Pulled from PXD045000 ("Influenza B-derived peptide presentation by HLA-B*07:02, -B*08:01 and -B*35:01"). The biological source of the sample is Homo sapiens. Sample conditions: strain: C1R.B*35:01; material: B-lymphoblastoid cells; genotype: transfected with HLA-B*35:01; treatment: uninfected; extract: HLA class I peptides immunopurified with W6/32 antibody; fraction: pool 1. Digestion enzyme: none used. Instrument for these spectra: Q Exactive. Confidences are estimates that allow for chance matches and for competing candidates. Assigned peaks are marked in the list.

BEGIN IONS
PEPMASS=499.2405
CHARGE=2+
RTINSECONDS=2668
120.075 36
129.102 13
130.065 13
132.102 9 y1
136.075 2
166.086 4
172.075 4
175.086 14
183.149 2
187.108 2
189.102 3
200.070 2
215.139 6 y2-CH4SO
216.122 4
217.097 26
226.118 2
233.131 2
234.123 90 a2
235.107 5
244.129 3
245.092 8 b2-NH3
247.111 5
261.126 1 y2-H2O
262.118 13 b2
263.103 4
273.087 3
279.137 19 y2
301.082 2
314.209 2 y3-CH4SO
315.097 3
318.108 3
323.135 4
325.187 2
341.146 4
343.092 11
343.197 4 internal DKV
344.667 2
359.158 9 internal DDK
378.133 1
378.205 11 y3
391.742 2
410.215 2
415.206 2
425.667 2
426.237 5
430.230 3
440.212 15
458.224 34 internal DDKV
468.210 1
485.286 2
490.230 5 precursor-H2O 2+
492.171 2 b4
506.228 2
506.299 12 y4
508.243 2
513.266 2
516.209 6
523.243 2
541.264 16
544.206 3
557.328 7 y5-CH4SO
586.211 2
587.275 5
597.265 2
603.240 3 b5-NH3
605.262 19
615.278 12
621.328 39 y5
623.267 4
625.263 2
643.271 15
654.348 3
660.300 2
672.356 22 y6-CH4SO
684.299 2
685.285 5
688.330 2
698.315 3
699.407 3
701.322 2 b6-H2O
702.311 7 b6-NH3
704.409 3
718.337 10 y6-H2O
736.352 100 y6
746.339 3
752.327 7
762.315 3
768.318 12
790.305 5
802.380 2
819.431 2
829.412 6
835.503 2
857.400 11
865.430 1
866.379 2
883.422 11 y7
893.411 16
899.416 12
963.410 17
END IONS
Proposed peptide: NFDDKVM(+15.99)L
Reliability: 0.99
Modifications: oxidation on M7 | Formula: C43H68N10O15S | Calculated mass: 996.4586 Da | Precursor error: +7.8 ppm | Intensity explained: 50% | Cleavages seen: 7 of 7 | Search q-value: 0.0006 | Protein: Centromere protein C (CENPC, Q03188) | Neutral mass: 996.466 Da